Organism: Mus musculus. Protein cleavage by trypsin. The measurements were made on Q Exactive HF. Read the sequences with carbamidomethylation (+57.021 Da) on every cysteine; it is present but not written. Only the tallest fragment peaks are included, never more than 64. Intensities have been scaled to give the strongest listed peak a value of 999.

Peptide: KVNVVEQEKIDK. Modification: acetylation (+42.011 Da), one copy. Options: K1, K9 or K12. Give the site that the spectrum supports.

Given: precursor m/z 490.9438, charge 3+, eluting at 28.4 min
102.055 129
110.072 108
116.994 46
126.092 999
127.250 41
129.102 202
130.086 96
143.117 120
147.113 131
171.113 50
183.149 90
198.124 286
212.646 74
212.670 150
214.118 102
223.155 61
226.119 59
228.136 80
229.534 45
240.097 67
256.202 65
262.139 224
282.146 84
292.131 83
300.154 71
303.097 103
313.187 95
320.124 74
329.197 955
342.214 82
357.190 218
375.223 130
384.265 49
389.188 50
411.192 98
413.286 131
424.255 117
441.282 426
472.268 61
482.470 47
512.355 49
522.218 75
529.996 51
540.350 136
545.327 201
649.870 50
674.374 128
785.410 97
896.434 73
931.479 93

The observation of y1+ at 147.113, y2+ at 262.139 and y3+ at 375.223 is consistent with K9 and inconsistent with K12. K9, not K1, is consistent with b4+ at 441.282, b5+ at 540.350 and y4+ at 545.327. The modification resides on K9; written in full, KVNVVEQEK(+42.01)IDK.

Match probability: 0.99
Interpreted peaks: 102.06 [Imm-E] | 126.09 [Imm-K(ac)-NH3] | 129.10 [y1-H2O+] | 130.09 [y1-NH3+] | 143.12 [Imm-K(ac)] | 147.11 [y1+] | 262.14 [y2+] | 313.19 [internal-VNV] | 342.21 [b3+] | 375.22 [y3+] | 413.29 [a4+] | 424.26 [b4-NH3+] | 441.28 [b4+] | 512.36 [a5+] | 540.35 [b5+] | 545.33 [y4+] | 674.37 [y5+] | 785.41 [y6-NH3+] | 931.48 [y7+]